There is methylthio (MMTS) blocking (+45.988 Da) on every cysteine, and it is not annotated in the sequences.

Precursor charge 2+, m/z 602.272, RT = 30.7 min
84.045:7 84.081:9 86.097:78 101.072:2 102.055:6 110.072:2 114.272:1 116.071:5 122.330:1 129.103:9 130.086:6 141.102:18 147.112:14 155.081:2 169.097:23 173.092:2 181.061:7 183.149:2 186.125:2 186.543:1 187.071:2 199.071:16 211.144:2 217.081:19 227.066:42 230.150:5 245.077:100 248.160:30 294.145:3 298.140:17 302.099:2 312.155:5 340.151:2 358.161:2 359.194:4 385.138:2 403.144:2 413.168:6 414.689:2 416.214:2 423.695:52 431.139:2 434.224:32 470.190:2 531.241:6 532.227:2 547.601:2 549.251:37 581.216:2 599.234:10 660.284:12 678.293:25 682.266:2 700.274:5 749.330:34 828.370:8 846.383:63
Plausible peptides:
1. EDLPAEN[Deamidated]GETK, probability 99%
Chemical formula: C49H78N12O23
Calculated mass: 1202.5303 Da
Bond coverage: 8 of 10
Observed mass: 1202.529 Da
Residues whose order the peaks leave open: E1-D2, G8-E9
Fragment matches:
84.045 7 imm(E-H2O)
84.081 9 imm(K-NH3)
86.097 78 imm(L/I)
101.072 2 ?
102.055 6 a1
110.072 2 ?
114.272 1 ?
116.071 5 ?
122.330 1 ?
129.103 9 y1-H2O
130.086 6 y1-NH3
141.102 18 int. PA-CO
147.112 14 y1
155.081 2 ?
169.097 23 int. PA
173.092 2 ?
181.061 7 ?
183.149 2 int. LP-CO
186.125 2 ?
186.543 1 ?
187.071 2 int. GE
199.071 16 ?
211.144 2 int. LP
217.081 19 a2
227.066 42 b2-H2O
230.150 5 y2-H2O
245.077 100 b2
248.160 30 y2
294.145 3 ?
298.140 17 int. PAE
302.099 2 int. EN[Deamidated]G
312.155 5 ?
340.151 2 b3-H2O
358.161 2 b3
359.194 4 y3-H2O
385.138 2 ?
403.144 2 int. N[Deamidated]GET
413.168 6 int. PAEN[Deamidated]
414.689 2 y8-H2O^2
416.214 2 y4-H2O
423.695 52 y8^2
431.139 2 int. EN[Deamidated]GE
434.224 32 y4
470.190 2 int. PAEN[Deamidated]G
531.241 6 y5-H2O
532.227 2 y5-NH3
547.601 2 ?
549.251 37 y5
581.216 2 ?
599.234 10 int. PAEN[Deamidated]GE
660.284 12 y6-H2O
678.293 25 y6
682.266 2 ?
700.274 5 ?
749.330 34 y7
828.370 8 y8-H2O
846.383 63 y8

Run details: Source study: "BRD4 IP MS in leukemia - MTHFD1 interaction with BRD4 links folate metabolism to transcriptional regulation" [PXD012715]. organism=Homo sapiens. Sample details: material: nuclear extract of leukemia cells; extract: BRD4 immunopurification, on-bead digest. Digestion protease: trypsin. Fragmentation by HCD; spectra measured on Q Exactive.